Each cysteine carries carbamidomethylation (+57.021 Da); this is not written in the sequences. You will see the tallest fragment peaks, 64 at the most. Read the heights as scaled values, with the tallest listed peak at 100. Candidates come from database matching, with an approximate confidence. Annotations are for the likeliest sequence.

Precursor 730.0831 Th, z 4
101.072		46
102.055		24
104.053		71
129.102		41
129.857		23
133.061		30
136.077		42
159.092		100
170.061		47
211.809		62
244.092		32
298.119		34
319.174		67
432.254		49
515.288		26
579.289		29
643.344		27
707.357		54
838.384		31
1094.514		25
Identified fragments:
m/z 101.07: Imm-Q
m/z 102.06: Imm-E
m/z 104.05: Imm-M
m/z 136.08: Imm-Y
m/z 159.09: Imm-W
m/z 244.09: internal QD
m/z 298.12: b2-NH3
m/z 319.17: y3
m/z 432.25: y4
m/z 515.29: y5-CH4SO
m/z 579.29: y5
m/z 707.36: y6
m/z 838.38: y7
Best candidate: WQDQSGQDKYSTEIVADQMQM[Oxidation]LGSR
Match probability: 60%
Measured neutral mass: 2916.303 Da

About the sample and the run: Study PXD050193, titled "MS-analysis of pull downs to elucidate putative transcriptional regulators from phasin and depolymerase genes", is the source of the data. The sample material stems from Cupriavidus necator H16. The peptides come from proteins digested with trypsin. Source instrument: Q Exactive HF. Note that fragments of known charge are reported as if singly charged.